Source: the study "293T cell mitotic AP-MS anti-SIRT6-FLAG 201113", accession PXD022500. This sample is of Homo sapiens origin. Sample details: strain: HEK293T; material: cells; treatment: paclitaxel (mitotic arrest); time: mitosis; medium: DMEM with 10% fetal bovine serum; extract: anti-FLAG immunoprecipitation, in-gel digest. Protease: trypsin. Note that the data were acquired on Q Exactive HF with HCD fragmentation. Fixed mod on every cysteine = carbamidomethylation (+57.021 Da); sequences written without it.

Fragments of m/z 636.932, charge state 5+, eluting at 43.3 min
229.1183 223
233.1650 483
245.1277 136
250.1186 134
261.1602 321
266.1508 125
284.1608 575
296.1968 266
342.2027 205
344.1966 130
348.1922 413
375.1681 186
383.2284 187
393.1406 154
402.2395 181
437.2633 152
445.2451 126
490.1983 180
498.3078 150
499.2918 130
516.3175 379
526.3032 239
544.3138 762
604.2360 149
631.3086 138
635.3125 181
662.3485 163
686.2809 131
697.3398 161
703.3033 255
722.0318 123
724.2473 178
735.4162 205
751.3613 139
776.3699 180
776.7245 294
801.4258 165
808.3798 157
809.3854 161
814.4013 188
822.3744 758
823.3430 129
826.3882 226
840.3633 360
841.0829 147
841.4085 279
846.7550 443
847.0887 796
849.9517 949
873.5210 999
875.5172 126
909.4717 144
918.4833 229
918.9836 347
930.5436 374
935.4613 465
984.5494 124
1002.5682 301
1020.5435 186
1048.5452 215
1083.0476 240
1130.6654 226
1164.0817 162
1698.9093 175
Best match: unassigned